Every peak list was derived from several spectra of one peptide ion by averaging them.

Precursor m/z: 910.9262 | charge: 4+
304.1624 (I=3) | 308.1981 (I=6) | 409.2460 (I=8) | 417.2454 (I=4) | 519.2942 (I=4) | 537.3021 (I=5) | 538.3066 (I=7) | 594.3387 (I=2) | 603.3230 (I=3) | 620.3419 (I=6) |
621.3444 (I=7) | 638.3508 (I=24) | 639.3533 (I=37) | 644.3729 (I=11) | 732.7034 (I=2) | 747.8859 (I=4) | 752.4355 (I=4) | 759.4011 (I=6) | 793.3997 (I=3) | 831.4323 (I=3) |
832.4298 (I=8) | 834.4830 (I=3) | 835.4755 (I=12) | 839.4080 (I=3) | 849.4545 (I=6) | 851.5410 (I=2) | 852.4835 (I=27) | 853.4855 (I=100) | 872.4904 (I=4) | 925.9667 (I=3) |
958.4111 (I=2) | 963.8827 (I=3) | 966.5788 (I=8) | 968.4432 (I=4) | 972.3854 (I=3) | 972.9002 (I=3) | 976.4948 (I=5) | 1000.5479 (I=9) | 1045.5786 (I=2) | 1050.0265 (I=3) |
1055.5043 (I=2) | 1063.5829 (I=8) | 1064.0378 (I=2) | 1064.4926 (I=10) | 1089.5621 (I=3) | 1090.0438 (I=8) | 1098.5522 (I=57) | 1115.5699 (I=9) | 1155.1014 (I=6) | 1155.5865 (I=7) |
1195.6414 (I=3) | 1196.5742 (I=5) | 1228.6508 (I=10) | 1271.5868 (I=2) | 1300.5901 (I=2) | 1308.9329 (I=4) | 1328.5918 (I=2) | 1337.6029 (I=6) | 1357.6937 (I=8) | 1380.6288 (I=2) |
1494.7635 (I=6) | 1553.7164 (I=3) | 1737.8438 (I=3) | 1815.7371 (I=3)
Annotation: y2 (304.1624), y3 (417.2454), y5 (644.3729), y18+++ (732.7034), y12++ (747.8859), y6 (759.4011), y7 (872.4904), y15++ (925.9667), y16++ (976.4948), y8 (1000.5479), y17++ (1050.0265), y18-H2O++ (1089.5621), y18-NH3++ (1090.0438), y18++ (1098.5522), y9 (1115.5699), y19++ (1155.1014), y19++ 13C (1155.5865), y10 (1228.6508), y11 (1357.6937), y12 (1494.7635), y14 (1737.8438)
Assignment: HC(+57.02)QDC(+57.02)SISQLCIPFTLNEHELDQLDNIIER
Confidence: very strong
Competing matches: -
PTMs: carbamidomethylation on C2 and carbamidomethylation on C5; Formula: C153H242N44O53S3; Calculated monoisotopic mass: 3639.6756 Da; Intensity explained: 32%; Cleavages seen: 16 of 29; Protein: Fumarate and nitrate reduction regulatory protein (fnr, P0A9E5); Residues: 19-48; Organism: Escherichia coli; Stretches of unproven order: H1-C11, N17-E18, N26-I27, E29-R30

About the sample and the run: The biological source of the sample is Escherichia coli. How were the ions fragmented? By HCD.